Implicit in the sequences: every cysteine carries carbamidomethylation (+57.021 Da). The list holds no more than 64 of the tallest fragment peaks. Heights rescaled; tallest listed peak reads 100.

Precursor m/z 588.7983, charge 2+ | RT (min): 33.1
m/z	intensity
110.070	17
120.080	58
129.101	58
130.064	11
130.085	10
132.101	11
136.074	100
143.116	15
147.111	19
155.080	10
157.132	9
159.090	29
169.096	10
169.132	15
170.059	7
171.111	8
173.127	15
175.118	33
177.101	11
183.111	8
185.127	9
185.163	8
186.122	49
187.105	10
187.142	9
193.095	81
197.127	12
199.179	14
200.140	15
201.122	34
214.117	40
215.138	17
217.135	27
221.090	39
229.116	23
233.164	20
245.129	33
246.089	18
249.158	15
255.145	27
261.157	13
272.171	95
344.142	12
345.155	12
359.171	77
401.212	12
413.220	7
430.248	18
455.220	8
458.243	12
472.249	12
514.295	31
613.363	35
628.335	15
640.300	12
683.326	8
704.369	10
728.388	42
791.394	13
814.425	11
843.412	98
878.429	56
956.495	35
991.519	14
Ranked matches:
#1 GYIDDVIEPR 0.99
Molecular formula: C52H81N13O18; Precursor error: -0.2 ppm; Share of listed intensity explained: 40%; Observed mass: 1175.582 Da; Residues the ladder does not order: G1-Y2
Peak identities:
110.070	17	?
120.080	58	?
129.101	58	?
130.064	11	?
130.085	10	?
132.101	11	?
136.074	100	imm(Y)
143.116	15	?
147.111	19	?
155.080	10	?
157.132	9	?
159.090	29	?
169.096	10	?
169.132	15	?
170.059	7	?
171.111	8	?
173.127	15	?
175.118	33	y1
177.101	11	?
183.111	8	?
185.127	9	?
185.163	8	?
186.122	49	?
187.105	10	?
187.142	9	?
193.095	81	a2
197.127	12	?
199.179	14	?
200.140	15	?
201.122	34	?
214.117	40	?
215.138	17	?
217.135	27	?
221.090	39	b2
229.116	23	?
233.164	20	?
245.129	33	?
246.089	18	?
249.158	15	?
255.145	27	y2-NH3
261.157	13	?
272.171	95	y2
344.142	12	int IDD
345.155	12	?
359.171	77	?
401.212	12	y3
413.220	7	?
430.248	18	?
455.220	8	?
458.243	12	?
472.249	12	?
514.295	31	y4
613.363	35	y5
628.335	15	?
640.300	12	?
683.326	8	?
704.369	10	?
728.388	42	y6
791.394	13	?
814.425	11	?
843.412	98	y7
878.429	56	?
956.495	35	y8
991.519	14	?

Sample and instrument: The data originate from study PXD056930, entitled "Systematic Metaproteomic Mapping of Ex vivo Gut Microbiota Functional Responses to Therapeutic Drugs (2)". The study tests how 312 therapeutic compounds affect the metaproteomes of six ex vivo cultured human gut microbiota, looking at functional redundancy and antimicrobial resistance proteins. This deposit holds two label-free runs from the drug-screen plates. Experimental condition: organism: human gut metagenome; material: feces (ex vivo cultured gut microbiota). Peptides were produced with trypsin as the protease. Fragmentation: HCD; instrument: Orbitrap Exploris 480.